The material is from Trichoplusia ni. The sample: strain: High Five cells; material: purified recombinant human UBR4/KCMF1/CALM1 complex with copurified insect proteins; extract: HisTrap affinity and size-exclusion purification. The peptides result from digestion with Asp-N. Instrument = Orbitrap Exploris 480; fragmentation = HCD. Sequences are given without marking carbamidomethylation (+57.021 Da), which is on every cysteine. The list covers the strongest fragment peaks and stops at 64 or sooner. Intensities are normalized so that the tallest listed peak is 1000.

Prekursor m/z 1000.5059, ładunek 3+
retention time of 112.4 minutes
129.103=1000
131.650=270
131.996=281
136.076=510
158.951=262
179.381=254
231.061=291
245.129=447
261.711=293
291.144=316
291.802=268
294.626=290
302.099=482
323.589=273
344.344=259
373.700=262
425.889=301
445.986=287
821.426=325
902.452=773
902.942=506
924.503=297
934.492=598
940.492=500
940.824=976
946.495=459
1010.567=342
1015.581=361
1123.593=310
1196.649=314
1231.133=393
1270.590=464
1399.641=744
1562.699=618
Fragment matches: 1010.567 [y8] | 1196.649 [y9 +W] | 231.061 [b2 +DD] | 302.099 [b3 +A] | 1270.590 [b11] | 1399.641 [b12 +E] | 1562.699 [b13 +Y] | 902.452 [b15^2+ +KI] | 1123.593 [b18^2+ +WKK] | 1231.133 [b20^2+ +NT] | 136.076 [immonium Y]
Suggested sequence: DDAVEERVINEEYKIWKKNTPFLY (90%)
Modifications: none
Molecular formula: C138H207N33O42
Calculated mass: 2998.5076 Da
Error: -3.9 ppm
Explained intensity: 37%
Backbone bonds with an ion: 9 of 23
Species: Trichoplusia ni
Measured neutral mass: 2998.496 Da
Order taken from the database: V4-E11, K14-I15, N19-T20, P21-Y24